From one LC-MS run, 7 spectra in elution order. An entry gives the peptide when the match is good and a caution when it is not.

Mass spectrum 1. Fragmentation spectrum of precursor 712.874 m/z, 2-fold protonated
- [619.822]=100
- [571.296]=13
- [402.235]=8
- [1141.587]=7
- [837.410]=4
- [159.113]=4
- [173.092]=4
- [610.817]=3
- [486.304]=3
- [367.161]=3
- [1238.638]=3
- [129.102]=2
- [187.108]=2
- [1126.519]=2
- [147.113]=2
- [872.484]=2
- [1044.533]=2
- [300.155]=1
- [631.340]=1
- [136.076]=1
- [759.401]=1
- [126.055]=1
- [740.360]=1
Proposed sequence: SVPPGDIQTQPGTK
Match confidence: 99%
Matched intensity: 90%
Cleavages seen: 8 of 13
Measured neutral mass: 1423.733 Da
Order not fixed by the main ion series: S1-V2, G5-D6, T9-Q10, P11-T13
Peak identities: y_1-H2O 129.10, y_1 147.11, a_2 159.11, b_2 187.11, int PPGD 367.16, y_4 402.24, y_11++ 571.30, y_12-H2O++ 610.82, y_12++ 619.82, y_6 631.34, y_7 759.40, y_8 872.48, y_10 1044.53, y_11 1141.59, y_12 1238.64

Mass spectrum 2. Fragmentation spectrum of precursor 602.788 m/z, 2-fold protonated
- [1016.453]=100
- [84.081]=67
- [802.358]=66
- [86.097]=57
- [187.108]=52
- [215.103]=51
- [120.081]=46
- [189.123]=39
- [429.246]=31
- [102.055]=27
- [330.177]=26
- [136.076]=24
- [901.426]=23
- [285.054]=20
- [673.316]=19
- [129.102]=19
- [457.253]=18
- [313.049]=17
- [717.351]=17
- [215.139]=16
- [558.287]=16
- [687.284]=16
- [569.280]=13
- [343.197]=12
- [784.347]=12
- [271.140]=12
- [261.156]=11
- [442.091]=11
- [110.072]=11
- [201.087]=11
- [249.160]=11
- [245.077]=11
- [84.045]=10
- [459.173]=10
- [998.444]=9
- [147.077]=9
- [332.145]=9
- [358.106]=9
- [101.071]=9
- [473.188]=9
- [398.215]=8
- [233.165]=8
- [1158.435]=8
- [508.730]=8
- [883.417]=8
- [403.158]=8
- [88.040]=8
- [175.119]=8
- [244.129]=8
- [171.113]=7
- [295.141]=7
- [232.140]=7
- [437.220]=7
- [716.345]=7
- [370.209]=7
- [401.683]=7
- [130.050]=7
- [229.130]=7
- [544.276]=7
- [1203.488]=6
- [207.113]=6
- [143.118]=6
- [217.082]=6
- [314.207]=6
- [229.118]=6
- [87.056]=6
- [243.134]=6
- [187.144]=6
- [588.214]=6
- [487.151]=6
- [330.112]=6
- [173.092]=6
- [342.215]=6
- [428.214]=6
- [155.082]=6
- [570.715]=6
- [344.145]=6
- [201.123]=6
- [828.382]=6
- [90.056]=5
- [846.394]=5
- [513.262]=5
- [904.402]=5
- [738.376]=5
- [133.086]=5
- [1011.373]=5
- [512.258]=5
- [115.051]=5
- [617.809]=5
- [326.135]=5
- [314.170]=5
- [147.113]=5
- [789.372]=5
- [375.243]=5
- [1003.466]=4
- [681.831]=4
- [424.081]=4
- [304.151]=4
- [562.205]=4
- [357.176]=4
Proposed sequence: SK(gg)VEDEVDVA
Match confidence: 99%
Matched intensity: 35%
Cleavages seen: 8 of 9
Measured neutral mass: 1203.561 Da
Order not fixed by the main ion series: S1-K2
Peak identities: imm. E-H2O 84.05, imm. D 88.04, y_1 90.06, imm. E 102.06, y_2-H2O 171.11, y_2 189.12, y_3 304.15, int VDV 314.17, int VED-H2O 326.14, b_2 330.18, int VED 344.15, b_6++ 401.68, b_3 429.25, int DEVD 459.17, int VEDE 473.19, b_8++ 508.73, b_4 558.29, b_5 673.32, b_6-H2O 784.35, b_6 802.36, b_7-H2O 883.42, b_7 901.43, b_8-H2O 998.44, b_8 1016.45

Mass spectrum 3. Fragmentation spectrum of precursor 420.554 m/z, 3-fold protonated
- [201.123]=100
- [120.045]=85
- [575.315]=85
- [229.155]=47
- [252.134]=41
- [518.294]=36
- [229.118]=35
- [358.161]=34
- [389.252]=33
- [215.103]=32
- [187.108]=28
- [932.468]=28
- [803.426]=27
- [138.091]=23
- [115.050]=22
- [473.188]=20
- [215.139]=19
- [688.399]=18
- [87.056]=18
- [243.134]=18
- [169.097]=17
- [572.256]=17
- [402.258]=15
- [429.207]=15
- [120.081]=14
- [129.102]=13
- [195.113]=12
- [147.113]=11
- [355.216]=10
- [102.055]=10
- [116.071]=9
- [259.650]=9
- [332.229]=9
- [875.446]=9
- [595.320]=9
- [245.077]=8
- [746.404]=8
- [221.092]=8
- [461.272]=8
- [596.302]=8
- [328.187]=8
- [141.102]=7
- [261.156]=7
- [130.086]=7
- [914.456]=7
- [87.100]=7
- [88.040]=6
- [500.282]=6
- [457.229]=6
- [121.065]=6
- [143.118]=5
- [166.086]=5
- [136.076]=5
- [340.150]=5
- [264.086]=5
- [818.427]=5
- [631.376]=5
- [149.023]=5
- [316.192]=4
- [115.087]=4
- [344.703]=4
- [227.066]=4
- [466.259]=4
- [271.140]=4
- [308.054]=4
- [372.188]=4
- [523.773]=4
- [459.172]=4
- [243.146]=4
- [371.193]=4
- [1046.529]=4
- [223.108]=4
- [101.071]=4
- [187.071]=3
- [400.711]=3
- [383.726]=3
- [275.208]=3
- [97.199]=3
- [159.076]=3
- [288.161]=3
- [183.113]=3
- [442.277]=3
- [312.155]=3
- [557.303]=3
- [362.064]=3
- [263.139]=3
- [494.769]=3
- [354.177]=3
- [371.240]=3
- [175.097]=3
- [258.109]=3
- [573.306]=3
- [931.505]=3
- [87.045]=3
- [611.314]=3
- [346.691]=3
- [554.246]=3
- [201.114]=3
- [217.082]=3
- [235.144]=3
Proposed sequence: VDIEDIGEK(gg)K
Match confidence: 99%
Matched intensity: 39%
Cleavages seen: 8 of 9
Measured neutral mass: 1258.640 Da
Order not fixed by the main ion series: V1-D2
Peak identities: imm. D 88.04, imm. E 102.06, y_1-H2O 129.10, y_1-NH3 130.09, y_1 147.11, a_2 187.11, b_2 215.10, y_3++ 259.65, y_4++ 288.16, b_3 328.19, int DIE-H2O 340.15, y_5++ 344.70, int DIE 358.16, y_2-H2O 371.24, y_2 389.25, int GEK(gg) 429.21, b_4 457.23, int DIED 473.19, y_3-H2O 500.28, y_3 518.29, b_5-H2O 554.25, y_4-H2O 557.30, b_5 572.26, y_4 575.32, y_5 688.40, y_6 803.43, y_7-H2O 914.46, y_7 932.47

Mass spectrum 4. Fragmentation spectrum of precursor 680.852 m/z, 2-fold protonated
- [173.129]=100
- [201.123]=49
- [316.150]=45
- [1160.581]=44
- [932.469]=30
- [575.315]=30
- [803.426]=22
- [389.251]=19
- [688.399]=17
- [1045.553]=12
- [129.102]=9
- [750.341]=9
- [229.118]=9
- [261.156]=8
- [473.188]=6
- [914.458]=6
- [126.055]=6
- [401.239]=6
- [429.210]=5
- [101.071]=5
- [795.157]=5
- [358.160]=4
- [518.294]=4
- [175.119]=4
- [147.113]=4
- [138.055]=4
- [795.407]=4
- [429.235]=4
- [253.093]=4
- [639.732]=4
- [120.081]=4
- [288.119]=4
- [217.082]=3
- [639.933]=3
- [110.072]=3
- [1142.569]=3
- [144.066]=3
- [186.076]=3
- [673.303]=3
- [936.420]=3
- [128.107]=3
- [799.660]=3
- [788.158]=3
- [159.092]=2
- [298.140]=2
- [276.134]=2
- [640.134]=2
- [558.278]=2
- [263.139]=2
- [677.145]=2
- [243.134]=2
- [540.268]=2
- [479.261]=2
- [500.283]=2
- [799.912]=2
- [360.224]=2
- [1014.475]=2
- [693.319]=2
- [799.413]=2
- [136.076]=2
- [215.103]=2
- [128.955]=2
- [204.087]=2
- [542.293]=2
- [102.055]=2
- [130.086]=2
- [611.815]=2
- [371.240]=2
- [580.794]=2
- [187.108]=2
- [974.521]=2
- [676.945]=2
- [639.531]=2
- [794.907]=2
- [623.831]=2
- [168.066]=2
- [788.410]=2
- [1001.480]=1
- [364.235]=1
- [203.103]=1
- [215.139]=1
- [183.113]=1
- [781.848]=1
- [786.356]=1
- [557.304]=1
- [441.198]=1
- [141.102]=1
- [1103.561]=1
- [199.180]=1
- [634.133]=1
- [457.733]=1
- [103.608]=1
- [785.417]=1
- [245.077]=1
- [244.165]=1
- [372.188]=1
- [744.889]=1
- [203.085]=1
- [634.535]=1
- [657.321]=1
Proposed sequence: TVDIEDIGEK(gg)K
Match confidence: 99%
Matched intensity: 76%
Cleavages seen: 9 of 10
Measured neutral mass: 1359.689 Da
Order not fixed by the main ion series: T1-V2
Peak identities: imm. E 102.06, y_1-H2O 129.10, y_1-NH3 130.09, y_1 147.11, a_2 173.13, b_2-H2O 183.11, int VD-CO 187.11, b_2 201.12, int VD 215.10, int IE-CO 215.14, int ED-CO 217.08, int DI 229.12, int IE 243.13, int ED 245.08, b_3-H2O 298.14, b_3 316.15, int DIE 358.16, y_2-H2O 371.24, int EK(gg) 372.19, y_2 389.25, a_4 401.24, int GEK(gg) 429.21, b_4 429.24, y_7-H2O++ 457.73, int DIED 473.19, y_3-H2O 500.28, y_3 518.29, b_5-H2O 540.27, int IGEK(gg) 542.29, y_4-H2O 557.30, b_5 558.28, y_4 575.32, y_9++ 580.79, b_6 673.30, y_5 688.40, y_6-H2O 785.42, y_6 803.43, y_7-H2O 914.46, y_7 932.47, y_8 1045.55, y_9-H2O 1142.57, y_9 1160.58

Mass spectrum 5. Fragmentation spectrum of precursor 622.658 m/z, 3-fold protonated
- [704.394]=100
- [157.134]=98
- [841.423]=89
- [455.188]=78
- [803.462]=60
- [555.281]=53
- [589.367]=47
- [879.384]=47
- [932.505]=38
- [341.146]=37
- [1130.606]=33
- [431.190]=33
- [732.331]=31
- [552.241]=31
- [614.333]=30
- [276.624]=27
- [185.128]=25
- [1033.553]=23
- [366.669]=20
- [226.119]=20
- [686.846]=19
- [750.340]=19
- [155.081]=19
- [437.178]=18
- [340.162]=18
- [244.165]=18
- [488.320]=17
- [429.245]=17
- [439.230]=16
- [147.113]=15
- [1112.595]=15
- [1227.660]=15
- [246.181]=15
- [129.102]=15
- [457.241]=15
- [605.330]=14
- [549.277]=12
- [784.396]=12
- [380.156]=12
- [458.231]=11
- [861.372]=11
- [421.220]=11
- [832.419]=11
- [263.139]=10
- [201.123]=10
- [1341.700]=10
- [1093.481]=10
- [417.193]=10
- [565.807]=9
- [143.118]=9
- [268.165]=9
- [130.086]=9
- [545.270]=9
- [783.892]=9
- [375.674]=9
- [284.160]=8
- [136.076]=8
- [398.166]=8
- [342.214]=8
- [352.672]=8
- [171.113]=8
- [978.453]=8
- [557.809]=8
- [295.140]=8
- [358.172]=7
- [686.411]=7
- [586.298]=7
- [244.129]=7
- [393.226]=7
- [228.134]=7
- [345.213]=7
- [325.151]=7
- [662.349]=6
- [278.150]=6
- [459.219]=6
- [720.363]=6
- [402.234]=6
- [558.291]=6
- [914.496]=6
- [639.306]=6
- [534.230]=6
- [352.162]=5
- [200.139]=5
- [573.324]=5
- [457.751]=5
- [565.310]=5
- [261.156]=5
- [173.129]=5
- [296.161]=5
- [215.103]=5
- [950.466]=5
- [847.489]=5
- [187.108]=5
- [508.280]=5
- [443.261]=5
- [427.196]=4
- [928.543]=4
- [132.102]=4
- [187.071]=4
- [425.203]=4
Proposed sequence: AIPGAN(deam)GGPPTEVDTK(gg)VK
Match confidence: 90%
Matched intensity: 59%
Cleavages seen: 12 of 17
Measured neutral mass: 1864.952 Da
Order not fixed by the main ion series: A1-I2, P3-N6
Peak identities: y_1-H2O 129.10, y_1-NH3 130.09, y_1 147.11, int PG 155.08, a_2 157.13, b_2 185.13, int AN(deam) 187.07, int VD-CO 187.11, int VD 215.10, int PGA 226.12, y_2 246.18, int IPG 268.17, int PPT-H2O 278.15, int PPT 296.16, int PGAN(deam) 341.15, int K(gg)V 342.21, y_6-H2O++ 393.23, int PGAN(deam)G 398.17, y_6++ 402.23, int PPTE 425.20, int TK(gg)V 443.26, int PGAN(deam)GG 455.19, y_7-H2O++ 457.75, int DTK(gg) 459.22, y_3 488.32, y_8-H2O++ 508.28, int VDTK(gg) 558.29, y_9++ 565.81, y_4 589.37, y_10-H2O++ 605.33, y_10++ 614.33, b_8 639.31, y_12-H2O++ 662.35, y_5 704.39, y_15-H2O++ 783.89, y_15-H2O++ iso1 784.40, y_6 803.46, y_16-H2O++ 832.42, y_16++ 841.42, y_7-H2O 914.50, y_7 932.51, y_8 1033.55, y_9-H2O 1112.60, y_9 1130.61, y_10 1227.66, y_12 1341.70

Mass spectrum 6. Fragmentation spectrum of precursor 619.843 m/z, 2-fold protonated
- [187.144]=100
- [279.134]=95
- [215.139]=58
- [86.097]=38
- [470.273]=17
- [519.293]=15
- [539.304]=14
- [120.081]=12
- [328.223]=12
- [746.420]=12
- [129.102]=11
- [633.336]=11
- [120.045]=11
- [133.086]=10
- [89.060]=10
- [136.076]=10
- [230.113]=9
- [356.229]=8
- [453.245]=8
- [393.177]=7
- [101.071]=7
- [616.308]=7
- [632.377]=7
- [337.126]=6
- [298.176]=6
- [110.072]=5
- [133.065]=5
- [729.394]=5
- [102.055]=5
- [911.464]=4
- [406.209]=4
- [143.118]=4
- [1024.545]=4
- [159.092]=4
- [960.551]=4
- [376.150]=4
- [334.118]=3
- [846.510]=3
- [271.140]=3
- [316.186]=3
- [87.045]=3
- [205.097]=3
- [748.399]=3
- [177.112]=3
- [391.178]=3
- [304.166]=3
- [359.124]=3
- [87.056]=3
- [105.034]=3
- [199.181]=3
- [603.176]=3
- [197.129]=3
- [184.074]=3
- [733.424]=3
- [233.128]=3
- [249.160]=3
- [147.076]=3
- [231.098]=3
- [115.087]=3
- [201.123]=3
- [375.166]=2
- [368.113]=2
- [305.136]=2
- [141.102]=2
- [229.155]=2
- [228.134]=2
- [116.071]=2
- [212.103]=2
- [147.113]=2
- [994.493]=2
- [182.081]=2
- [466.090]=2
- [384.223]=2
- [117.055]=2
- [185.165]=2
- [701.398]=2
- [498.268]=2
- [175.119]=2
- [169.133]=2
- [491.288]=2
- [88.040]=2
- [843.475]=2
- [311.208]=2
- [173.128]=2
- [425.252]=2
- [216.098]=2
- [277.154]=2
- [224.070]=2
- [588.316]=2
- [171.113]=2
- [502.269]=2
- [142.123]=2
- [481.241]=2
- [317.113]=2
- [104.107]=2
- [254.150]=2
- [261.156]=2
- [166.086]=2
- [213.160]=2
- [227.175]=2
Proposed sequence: TLLYK(gg)LNPY
Match confidence: 99%
Matched intensity: 62%
Cleavages seen: 7 of 8
Measured neutral mass: 1237.671 Da
Order not fixed by the main ion series: T1-L2
Peak identities: imm. L/I 86.10, imm. N 87.06, imm. Y 136.08, y_1 182.08, a_2 187.14, b_2-H2O 197.13, int LL-CO 199.18, int NP 212.10, b_2 215.14, int LL 227.18, int LN 228.13, int LY-CO 249.16, int LY 277.15, y_2 279.13, b_3 328.22, int K(gg)L 356.23, y_3-H2O 375.17, y_3-NH3 376.15, y_3 393.18, int YK(gg) 406.21, int K(gg)LN 470.27, b_4 491.29, int LYK(gg) 519.29, int LLYK(gg) 632.38, int YK(gg)LN 633.34, b_5 733.42, y_5 748.40, b_6 846.51, y_6 911.46, b_7 960.55, y_7 1024.55

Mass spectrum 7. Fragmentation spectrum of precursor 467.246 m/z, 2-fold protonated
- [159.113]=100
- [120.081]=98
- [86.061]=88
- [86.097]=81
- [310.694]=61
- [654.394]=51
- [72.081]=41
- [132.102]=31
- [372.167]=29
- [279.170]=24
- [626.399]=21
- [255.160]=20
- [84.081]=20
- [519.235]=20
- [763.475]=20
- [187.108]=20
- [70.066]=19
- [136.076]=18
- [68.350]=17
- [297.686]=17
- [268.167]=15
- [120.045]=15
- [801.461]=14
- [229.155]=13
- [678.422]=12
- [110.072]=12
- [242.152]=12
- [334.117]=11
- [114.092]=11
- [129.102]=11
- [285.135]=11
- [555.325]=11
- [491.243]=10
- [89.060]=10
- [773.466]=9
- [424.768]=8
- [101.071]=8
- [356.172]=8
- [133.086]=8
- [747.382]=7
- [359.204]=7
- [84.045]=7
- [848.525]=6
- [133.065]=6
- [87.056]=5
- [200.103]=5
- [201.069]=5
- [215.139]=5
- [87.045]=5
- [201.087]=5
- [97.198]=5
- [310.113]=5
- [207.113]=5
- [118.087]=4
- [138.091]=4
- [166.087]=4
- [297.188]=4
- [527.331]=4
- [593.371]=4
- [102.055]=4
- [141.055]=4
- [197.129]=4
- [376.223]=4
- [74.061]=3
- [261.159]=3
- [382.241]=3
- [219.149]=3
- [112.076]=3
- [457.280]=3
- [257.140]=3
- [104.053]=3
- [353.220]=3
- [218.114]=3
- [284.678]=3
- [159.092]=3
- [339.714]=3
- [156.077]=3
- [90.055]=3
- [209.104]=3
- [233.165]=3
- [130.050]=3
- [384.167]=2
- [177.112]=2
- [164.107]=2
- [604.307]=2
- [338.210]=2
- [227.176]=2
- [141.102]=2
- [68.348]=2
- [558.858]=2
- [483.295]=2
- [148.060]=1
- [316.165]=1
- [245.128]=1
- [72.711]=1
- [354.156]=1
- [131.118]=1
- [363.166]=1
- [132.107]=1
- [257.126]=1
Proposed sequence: SVYAHFPI
Match confidence: 35%
Not ruled out: something else (65%)
Measured neutral mass: 932.477 Da
Peak identities: imm. P 70.07, imm. V 72.08, imm. L/I 86.10, imm. H 110.07, y_1-H2O 114.09, imm. F 120.08, y_1 132.10, imm. Y 136.08, a_2 159.11, b_2 187.11, y_2 229.16, int AHF 356.17, int YAH 372.17, y_3 376.22, int YAHF 519.24, y_6 747.38

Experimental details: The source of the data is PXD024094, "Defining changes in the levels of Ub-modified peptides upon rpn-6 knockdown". Species: Caenorhabditis elegans. Conditions of this sample: material: whole worms; genotype: wild type; time: day 5 of adulthood; extract: diGly (K-ε-GG) peptide enrichment; treatment: rpn-6 RNAi. The sample was digested using trypsin. Instrument: Q Exactive HF; fragmentation: HCD.